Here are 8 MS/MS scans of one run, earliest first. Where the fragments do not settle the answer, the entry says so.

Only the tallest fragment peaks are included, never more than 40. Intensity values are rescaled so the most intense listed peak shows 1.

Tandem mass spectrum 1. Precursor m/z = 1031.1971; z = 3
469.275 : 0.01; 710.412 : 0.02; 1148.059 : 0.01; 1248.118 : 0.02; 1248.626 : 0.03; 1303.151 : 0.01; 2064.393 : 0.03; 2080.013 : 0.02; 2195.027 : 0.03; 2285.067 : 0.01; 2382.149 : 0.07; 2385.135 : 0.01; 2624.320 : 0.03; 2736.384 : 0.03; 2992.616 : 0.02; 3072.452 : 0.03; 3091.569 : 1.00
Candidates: unidentified
Neutral mass: 3090.569 Da

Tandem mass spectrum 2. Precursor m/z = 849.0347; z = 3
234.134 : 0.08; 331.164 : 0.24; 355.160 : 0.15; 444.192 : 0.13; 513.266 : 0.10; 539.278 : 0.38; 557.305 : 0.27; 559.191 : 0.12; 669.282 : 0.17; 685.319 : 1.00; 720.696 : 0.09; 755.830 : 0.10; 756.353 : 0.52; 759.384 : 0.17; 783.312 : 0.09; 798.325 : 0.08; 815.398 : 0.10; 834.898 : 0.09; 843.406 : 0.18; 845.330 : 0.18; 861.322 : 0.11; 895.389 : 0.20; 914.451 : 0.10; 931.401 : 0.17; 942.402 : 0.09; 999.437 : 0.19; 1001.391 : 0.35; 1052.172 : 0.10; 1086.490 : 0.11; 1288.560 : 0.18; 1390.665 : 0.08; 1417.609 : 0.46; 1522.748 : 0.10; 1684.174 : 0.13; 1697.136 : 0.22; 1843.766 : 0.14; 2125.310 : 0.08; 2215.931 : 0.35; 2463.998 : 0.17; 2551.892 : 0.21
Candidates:
- DNLTLW(+15.99)TADNAGEEGGEAPQEPQS (prob. 0.35)
Neutral mass: 2544.082 Da
Marked peaks:
234.134 : 0.08 ?; 331.164 : 0.24 y3; 355.160 : 0.15 int. PQE; 444.192 : 0.13 ?; 513.266 : 0.10 ?; 539.278 : 0.38 b5-H2O; 557.305 : 0.27 ?; 559.191 : 0.12 ?; 669.282 : 0.17 ?; 685.319 : 1.00 y6; 720.696 : 0.09 ?; 755.830 : 0.10 ?; 756.353 : 0.52 y7; 759.384 : 0.17 ?; 783.312 : 0.09 ?; 798.325 : 0.08 ?; 815.398 : 0.10 ?; 834.898 : 0.09 ?; 843.406 : 0.18 ?; 845.330 : 0.18 ?; 861.322 : 0.11 ?; 895.389 : 0.20 ?; 914.451 : 0.10 ?; 931.401 : 0.17 ?; 942.402 : 0.09 y9; 999.437 : 0.19 y10; 1001.391 : 0.35 ?; 1052.172 : 0.10 ?; 1086.490 : 0.11 ?; 1288.560 : 0.18 b12; 1390.665 : 0.08 ?; 1417.609 : 0.46 b13; 1522.748 : 0.10 ?; 1684.174 : 0.13 ?; 1697.136 : 0.22 ?; 1843.766 : 0.14 b18-NH3; 2125.310 : 0.08 ?; 2215.931 : 0.35 ?; 2463.998 : 0.17 ?; 2551.892 : 0.21 ?

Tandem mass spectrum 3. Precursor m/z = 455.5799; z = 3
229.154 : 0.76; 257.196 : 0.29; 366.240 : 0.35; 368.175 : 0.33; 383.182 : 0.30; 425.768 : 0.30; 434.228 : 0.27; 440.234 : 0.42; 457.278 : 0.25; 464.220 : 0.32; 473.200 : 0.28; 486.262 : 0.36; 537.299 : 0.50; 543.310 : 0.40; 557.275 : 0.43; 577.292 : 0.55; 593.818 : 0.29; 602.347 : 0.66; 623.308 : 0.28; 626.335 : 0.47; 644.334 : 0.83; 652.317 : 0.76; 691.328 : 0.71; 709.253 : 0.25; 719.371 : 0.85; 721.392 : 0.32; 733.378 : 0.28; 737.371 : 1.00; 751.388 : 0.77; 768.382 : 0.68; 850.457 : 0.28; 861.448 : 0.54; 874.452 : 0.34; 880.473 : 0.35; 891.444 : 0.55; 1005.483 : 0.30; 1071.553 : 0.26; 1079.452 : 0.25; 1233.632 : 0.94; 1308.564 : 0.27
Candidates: not identified
Neutral mass: 1363.718 Da

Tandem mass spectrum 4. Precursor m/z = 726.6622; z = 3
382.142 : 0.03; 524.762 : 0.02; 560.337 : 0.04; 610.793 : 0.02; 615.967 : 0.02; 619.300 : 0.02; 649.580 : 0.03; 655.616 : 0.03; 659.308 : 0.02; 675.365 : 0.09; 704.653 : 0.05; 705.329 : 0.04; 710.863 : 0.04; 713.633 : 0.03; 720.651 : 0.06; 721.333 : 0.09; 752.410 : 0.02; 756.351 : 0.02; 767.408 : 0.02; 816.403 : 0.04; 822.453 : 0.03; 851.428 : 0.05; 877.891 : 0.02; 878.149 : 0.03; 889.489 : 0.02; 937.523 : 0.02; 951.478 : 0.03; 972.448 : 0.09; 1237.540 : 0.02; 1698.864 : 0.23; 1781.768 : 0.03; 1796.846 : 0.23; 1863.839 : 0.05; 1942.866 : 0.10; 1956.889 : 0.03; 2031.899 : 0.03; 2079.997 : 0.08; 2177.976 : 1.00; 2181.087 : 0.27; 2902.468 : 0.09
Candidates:
- FSM(+15.99)PS(+79.97)LKGEGPEFDVNLSK (prob. 0.80)
Neutral mass: 2176.965 Da
Marked peaks:
382.142 : 0.03 b3; 524.762 : 0.02 y9^2+; 560.337 : 0.04 y5; 610.793 : 0.02 ?; 615.967 : 0.02 ?; 619.300 : 0.02 ?; 649.580 : 0.03 ?; 655.616 : 0.03 ?; 659.308 : 0.02 ?; 675.365 : 0.09 y6; 704.653 : 0.05 ?; 705.329 : 0.04 p-CH4SO^3+; 710.863 : 0.04 ?; 713.633 : 0.03 ?; 720.651 : 0.06 p-H2O^3+; 721.333 : 0.09 ?; 752.410 : 0.02 ?; 756.351 : 0.02 ?; 767.408 : 0.02 ?; 816.403 : 0.04 ?; 822.453 : 0.03 ?; 851.428 : 0.05 ?; 877.891 : 0.02 ?; 878.149 : 0.03 ?; 889.489 : 0.02 ?; 937.523 : 0.02 ?; 951.478 : 0.03 y8; 972.448 : 0.09 y17^2+; 1237.540 : 0.02 ?; 1698.864 : 0.23 y16-H3PO4; 1781.768 : 0.03 ?; 1796.846 : 0.23 y16; 1863.839 : 0.05 ?; 1942.866 : 0.10 ?; 1956.889 : 0.03 ?; 2031.899 : 0.03 b18; 2079.997 : 0.08 ?; 2177.976 : 1.00 p; 2181.087 : 0.27 ?; 2902.468 : 0.09 ?

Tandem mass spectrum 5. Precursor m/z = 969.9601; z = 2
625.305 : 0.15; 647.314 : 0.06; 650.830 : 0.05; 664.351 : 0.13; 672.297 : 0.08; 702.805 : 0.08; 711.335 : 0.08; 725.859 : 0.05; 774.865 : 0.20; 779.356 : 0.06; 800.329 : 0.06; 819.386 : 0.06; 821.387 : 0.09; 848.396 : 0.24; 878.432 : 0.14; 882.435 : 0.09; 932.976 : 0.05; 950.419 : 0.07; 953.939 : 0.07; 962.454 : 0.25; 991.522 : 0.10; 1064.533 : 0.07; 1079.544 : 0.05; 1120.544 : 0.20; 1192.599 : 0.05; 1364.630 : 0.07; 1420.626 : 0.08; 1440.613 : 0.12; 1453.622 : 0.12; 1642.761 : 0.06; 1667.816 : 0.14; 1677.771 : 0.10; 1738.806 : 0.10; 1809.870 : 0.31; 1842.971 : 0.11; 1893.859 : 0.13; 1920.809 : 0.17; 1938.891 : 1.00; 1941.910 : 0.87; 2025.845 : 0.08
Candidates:
- QMKEM(+15.99)LAKDLEESQGGK picked at isotope +1 (prob. 0.30)
Neutral mass: 1937.906 Da (M+1 peak)
Marked peaks:
625.305 : 0.15 ?; 647.314 : 0.06 ?; 650.830 : 0.05 ?; 664.351 : 0.13 ?; 672.297 : 0.08 ?; 702.805 : 0.08 ?; 711.335 : 0.08 ?; 725.859 : 0.05 ?; 774.865 : 0.20 ?; 779.356 : 0.06 ?; 800.329 : 0.06 ?; 819.386 : 0.06 ?; 821.387 : 0.09 ?; 848.396 : 0.24 b7; 878.432 : 0.14 ?; 882.435 : 0.09 ?; 932.976 : 0.05 ?; 950.419 : 0.07 ?; 953.939 : 0.07 ?; 962.454 : 0.25 y9; 991.522 : 0.10 ?; 1064.533 : 0.07 ?; 1079.544 : 0.05 ?; 1120.544 : 0.20 ?; 1192.599 : 0.05 ?; 1364.630 : 0.07 ?; 1420.626 : 0.08 ?; 1440.613 : 0.12 ?; 1453.622 : 0.12 ?; 1642.761 : 0.06 ?; 1667.816 : 0.14 ?; 1677.771 : 0.10 b14; 1738.806 : 0.10 ?; 1809.870 : 0.31 y16; 1842.971 : 0.11 ?; 1893.859 : 0.13 ?; 1920.809 : 0.17 ?; 1938.891 : 1.00 ?; 1941.910 : 0.87 ?; 2025.845 : 0.08 ?

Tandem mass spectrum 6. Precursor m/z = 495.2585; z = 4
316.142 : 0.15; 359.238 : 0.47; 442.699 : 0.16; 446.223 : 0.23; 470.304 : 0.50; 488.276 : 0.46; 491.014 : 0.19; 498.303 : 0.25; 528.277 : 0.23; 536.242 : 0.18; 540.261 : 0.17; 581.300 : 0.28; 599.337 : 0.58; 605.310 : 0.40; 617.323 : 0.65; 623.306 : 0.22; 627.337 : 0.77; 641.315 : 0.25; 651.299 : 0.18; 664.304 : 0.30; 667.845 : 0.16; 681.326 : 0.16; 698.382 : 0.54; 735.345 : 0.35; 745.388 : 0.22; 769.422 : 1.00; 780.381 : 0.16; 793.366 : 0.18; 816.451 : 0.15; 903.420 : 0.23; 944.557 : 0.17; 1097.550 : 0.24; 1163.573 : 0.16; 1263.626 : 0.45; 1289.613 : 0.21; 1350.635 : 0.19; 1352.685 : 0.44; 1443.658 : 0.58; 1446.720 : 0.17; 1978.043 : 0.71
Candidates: unknown
Neutral mass: 1977.005 Da

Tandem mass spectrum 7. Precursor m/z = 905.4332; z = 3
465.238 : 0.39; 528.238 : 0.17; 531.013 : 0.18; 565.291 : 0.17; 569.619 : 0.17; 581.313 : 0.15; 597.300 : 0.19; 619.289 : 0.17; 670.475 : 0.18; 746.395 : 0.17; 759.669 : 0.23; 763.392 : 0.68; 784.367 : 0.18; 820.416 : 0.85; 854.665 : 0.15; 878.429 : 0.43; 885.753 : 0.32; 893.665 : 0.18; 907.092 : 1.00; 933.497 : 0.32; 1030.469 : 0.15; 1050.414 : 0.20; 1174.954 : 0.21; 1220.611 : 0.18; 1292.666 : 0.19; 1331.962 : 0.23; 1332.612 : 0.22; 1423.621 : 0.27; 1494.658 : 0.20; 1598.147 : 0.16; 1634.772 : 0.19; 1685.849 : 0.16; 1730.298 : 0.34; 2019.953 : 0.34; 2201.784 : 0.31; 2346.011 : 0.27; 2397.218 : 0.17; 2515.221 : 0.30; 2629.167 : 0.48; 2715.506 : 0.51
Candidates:
- VTN(+0.98)GELLAQYM(+15.99)ADAASELGPTTPYGK (prob. 0.55)
Neutral mass: 2713.278 Da
Marked peaks:
465.238 : 0.39 ?; 528.238 : 0.17 ?; 531.013 : 0.18 ?; 565.291 : 0.17 y5; 569.619 : 0.17 ?; 581.313 : 0.15 ?; 597.300 : 0.19 ?; 619.289 : 0.17 ?; 670.475 : 0.18 ?; 746.395 : 0.17 ?; 759.669 : 0.23 ?; 763.392 : 0.68 y7; 784.367 : 0.18 ?; 820.416 : 0.85 y8; 854.665 : 0.15 ?; 878.429 : 0.43 ?; 885.753 : 0.32 ?; 893.665 : 0.18 ?; 907.092 : 1.00 ?; 933.497 : 0.32 y9; 1030.469 : 0.15 ?; 1050.414 : 0.20 ?; 1174.954 : 0.21 ?; 1220.611 : 0.18 y12; 1292.666 : 0.19 ?; 1331.962 : 0.23 ?; 1332.612 : 0.22 ?; 1423.621 : 0.27 b13; 1494.658 : 0.20 b14; 1598.147 : 0.16 ?; 1634.772 : 0.19 ?; 1685.849 : 0.16 ?; 1730.298 : 0.34 ?; 2019.953 : 0.34 ?; 2201.784 : 0.31 ?; 2346.011 : 0.27 ?; 2397.218 : 0.17 ?; 2515.221 : 0.30 ?; 2629.167 : 0.48 ?; 2715.506 : 0.51 ?

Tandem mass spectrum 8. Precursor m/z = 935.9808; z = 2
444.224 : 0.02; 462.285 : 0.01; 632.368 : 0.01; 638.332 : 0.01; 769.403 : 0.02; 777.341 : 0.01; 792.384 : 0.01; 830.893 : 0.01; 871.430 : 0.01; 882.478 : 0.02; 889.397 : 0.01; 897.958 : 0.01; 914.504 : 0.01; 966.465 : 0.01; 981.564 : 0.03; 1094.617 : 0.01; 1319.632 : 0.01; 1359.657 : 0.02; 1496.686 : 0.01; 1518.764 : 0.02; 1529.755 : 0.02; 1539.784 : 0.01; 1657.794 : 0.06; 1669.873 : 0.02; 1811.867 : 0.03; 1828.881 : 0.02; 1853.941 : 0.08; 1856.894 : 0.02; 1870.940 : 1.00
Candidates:
- SIDQFAN(+0.98)LVLHQTVER (prob. 0.40)
- SIDQFANLVLHQTVER picked at isotope +1 (prob. 0.20)
- SIDQ(+0.98)FANLVLHQTVER (prob. 0.15)
Neutral mass: 1869.947 Da
Marked peaks (best match):
444.224 : 0.02 ?; 462.285 : 0.01 ?; 632.368 : 0.01 ?; 638.332 : 0.01 ?; 769.403 : 0.02 y6; 777.341 : 0.01 b7; 792.384 : 0.01 ?; 830.893 : 0.01 ?; 871.430 : 0.01 ?; 882.478 : 0.02 y7; 889.397 : 0.01 ?; 897.958 : 0.01 ?; 914.504 : 0.01 ?; 966.465 : 0.01 ?; 981.564 : 0.03 y8; 1094.617 : 0.01 y9; 1319.632 : 0.01 ?; 1359.657 : 0.02 ?; 1496.686 : 0.01 ?; 1518.764 : 0.02 ?; 1529.755 : 0.02 ?; 1539.784 : 0.01 ?; 1657.794 : 0.06 ?; 1669.873 : 0.02 ?; 1811.867 : 0.03 ?; 1828.881 : 0.02 ?; 1853.941 : 0.08 ?; 1856.894 : 0.02 ?; 1870.940 : 1.00 ?

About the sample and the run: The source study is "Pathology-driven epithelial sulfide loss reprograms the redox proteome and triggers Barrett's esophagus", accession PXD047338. The sample material stems from Homo sapiens. Experimental condition: material: esophageal biopsy. Digestion protease: trypsin. Which instrument? timsTOF Pro 2.